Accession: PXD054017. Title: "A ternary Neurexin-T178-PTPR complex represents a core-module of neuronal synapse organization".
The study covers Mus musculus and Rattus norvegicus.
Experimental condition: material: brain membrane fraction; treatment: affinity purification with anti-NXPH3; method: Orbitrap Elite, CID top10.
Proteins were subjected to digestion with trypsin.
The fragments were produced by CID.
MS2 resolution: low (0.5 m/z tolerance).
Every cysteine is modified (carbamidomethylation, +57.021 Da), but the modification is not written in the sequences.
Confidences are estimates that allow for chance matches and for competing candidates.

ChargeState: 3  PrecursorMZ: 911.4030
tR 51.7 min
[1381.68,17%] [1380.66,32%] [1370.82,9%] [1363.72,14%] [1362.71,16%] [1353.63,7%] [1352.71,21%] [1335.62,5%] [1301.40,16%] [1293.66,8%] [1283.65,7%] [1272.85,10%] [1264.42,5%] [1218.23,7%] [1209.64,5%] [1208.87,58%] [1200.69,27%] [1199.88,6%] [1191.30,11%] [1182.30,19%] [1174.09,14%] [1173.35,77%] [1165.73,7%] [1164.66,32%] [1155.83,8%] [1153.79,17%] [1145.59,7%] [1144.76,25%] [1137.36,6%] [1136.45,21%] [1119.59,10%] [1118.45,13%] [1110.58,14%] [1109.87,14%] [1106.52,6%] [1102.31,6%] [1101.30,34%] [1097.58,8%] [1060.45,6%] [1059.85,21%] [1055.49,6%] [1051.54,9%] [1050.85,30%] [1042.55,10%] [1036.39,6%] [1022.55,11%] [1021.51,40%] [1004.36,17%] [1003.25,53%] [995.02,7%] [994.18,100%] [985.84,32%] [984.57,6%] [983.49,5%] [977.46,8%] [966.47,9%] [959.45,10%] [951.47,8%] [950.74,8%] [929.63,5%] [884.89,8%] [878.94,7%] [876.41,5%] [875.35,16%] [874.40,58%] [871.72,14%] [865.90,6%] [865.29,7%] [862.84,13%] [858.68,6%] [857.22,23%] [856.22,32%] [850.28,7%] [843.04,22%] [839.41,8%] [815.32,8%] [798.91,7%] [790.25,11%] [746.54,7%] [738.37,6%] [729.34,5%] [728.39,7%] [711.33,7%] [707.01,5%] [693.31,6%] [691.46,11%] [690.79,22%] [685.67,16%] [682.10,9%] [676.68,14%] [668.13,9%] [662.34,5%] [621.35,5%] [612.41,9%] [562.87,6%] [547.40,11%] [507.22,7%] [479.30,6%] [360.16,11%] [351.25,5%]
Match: unassigned